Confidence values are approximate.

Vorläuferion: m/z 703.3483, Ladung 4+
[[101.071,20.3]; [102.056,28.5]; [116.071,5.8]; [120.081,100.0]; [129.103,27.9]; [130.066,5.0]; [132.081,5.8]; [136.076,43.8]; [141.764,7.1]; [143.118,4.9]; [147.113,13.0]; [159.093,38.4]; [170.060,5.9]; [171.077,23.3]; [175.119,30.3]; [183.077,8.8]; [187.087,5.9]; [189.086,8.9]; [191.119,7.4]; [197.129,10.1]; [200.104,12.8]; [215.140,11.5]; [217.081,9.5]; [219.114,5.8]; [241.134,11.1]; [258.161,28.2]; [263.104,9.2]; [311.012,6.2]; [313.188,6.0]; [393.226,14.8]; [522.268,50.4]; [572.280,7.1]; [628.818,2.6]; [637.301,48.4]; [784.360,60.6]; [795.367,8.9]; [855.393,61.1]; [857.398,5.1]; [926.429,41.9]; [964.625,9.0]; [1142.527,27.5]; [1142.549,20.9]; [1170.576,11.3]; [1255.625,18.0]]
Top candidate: WVNEKNEELLAQITSEAAFDEAFR 90%
Calculated monoisotopic mass: 2809.3559 Da; Error: +2.9 ppm; Intensity explained: 78%; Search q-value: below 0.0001; Neutral mass: 2809.364 Da; Order not fixed by the main ion series: W1-L9, A11-T14, S15-E16, A22-F23
Fragment matches: 120.08: immonium F, 855.39: y7, 784.36: y6, 522.27: y4, 637.30: y5, 926.43: y8, 159.09: immonium W, 175.12: y1, 102.06: immonium E, 258.16: a2, 1142.53: y10, 171.08: internal TS-H2O, 1142.55: b9, 101.07: immonium Q, 1255.63: b10, 393.23: y3, 200.10: internal AQ, 215.14: internal IT, 197.13: internal IT-H2O, 217.08: internal SE, 263.10: internal FD, 189.09: internal TS, 191.12: internal AF-CO, 313.19: internal LAQ, 219.11: internal AF

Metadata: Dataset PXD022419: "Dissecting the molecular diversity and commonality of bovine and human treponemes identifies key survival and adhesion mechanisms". Digestion protease: trypsin. For these measurements the instrument was Q Exactive.